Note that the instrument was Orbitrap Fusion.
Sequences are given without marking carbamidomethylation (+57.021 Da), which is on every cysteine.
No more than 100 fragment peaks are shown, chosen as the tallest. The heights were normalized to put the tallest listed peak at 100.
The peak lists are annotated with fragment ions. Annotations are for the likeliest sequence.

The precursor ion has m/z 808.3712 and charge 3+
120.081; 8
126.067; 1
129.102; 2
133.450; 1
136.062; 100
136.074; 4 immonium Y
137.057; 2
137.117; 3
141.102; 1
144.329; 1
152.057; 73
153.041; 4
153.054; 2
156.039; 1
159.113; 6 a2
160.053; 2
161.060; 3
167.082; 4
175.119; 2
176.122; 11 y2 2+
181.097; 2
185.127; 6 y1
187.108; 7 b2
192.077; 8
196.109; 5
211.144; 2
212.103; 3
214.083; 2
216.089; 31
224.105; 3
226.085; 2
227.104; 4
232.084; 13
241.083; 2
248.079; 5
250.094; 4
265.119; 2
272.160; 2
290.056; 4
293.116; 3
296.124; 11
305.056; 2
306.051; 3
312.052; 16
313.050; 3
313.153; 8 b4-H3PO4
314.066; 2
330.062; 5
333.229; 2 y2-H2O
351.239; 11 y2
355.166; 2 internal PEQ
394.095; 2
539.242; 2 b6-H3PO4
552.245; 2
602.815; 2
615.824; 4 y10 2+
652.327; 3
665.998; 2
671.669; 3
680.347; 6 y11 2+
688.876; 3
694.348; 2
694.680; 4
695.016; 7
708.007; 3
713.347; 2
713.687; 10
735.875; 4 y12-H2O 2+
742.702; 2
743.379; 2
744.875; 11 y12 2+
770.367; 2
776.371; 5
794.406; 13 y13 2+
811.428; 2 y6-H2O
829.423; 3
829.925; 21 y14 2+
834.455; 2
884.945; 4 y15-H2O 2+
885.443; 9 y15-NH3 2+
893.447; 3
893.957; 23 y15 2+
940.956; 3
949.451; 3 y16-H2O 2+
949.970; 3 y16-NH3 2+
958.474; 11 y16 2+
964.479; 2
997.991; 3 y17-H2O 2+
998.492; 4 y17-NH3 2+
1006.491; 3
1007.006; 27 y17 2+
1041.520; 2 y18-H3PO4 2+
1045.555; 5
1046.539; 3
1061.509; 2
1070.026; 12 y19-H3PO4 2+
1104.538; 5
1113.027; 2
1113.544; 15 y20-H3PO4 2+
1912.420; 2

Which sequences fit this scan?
{"VSGS[Phospho]PEQAVEENLSSYSLDR[Label:13C(6)15N(4)]R[Label:13C(6)15N(4)]": "firm"}

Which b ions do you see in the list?
b2.

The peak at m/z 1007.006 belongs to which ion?
The m/z 1007.006 peak is y17 2+, meaning the last 17 residues (PEQAVEENLSSYSLDRR), charge 2+.

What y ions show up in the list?
y1, y2, y10, y11, y12, y13, y14, y15, y16 and y17.